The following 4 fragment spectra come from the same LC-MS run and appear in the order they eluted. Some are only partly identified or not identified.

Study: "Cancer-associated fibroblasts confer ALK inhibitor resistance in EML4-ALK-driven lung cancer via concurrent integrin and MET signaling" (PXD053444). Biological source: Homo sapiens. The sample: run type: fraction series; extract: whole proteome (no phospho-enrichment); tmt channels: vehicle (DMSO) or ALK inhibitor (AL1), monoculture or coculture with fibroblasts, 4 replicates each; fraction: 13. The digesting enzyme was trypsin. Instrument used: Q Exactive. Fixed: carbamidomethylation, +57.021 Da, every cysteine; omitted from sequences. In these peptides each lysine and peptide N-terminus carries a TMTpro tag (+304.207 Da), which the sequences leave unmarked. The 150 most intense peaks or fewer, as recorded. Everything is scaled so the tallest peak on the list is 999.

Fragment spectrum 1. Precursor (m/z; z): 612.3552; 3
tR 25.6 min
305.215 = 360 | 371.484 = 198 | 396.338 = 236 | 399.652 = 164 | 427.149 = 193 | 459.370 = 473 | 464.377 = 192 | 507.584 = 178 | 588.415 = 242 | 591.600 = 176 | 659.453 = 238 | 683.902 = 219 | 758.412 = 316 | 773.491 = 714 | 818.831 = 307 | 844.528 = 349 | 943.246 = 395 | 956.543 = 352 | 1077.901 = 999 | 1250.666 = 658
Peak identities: nothing assigned
Best candidate: no confident match

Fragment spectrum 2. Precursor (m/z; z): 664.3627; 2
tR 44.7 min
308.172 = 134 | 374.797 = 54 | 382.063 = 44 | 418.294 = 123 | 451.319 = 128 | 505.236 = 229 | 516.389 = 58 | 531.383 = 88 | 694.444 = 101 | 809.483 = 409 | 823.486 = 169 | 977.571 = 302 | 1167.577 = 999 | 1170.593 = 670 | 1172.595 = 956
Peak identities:
y4: 505.236
b4: 823.486
b1: 418.294
b3: 694.444
b2: 531.383
Best candidate: LLYESRDQ - confident
Matched intensity: 16%
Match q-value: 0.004
Stretches of unproven order: S5-Q8

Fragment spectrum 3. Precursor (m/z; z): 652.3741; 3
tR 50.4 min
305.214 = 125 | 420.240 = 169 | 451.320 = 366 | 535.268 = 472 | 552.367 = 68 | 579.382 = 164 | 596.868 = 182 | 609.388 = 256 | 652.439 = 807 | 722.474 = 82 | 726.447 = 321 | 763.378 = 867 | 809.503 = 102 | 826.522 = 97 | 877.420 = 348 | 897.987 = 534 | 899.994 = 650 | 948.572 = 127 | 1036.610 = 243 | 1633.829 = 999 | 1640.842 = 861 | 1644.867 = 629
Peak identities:
b4: 763.378
b2: 535.268
y1: 451.320
b5: 877.420
y3: 609.388
y8^2: 596.868
b1: 420.240
y6-17: 948.572
tag ion: 305.214
y5: 809.503
y4: 722.474
y2: 552.367
Best candidate: DDLDNIRSLGTK - confident
Matched intensity: 37%
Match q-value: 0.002
Stretches of unproven order: L3-D4, I6-R7

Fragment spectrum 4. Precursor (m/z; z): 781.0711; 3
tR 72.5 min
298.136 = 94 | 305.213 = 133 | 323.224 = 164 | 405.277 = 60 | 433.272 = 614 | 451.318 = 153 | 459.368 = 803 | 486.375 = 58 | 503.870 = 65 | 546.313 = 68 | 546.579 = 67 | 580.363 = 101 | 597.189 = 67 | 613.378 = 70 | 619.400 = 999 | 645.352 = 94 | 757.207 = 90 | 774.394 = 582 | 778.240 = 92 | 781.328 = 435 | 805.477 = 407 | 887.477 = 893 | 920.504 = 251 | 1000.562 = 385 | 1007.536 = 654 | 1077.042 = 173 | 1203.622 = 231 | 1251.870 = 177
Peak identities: nothing assigned
Best candidate: unassigned